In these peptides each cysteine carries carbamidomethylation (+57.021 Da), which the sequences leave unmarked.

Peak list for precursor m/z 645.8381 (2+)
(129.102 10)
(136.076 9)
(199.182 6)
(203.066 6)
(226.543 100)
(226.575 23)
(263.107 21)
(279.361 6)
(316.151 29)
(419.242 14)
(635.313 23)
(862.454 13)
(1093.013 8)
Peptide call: SDLLLNPNYNK
Confidence in the match: 0.90
Formula: C57H91N15O19 | Precursor error: +0.1 ppm | Explained intensity: 34% | Cleavages seen: 4 of 10 | Neutral mass: 1289.662 Da | Residues the ladder does not order: S1-D2, L5-N6, P7-K11
Assigned peaks:
- 129.102: y1-H2O
- 136.076: immonium Y
- 203.066: b2
- 316.151: b3
- 635.313: y5
- 862.454: y7

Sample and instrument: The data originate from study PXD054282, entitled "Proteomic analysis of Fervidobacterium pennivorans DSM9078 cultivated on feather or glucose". This one is from Fervidobacterium pennivorans DSM 9078. Experimental condition: strain: DSM 9078; genome: CP003260. Cleaved with trypsin. Which instrument? Orbitrap Exploris 480.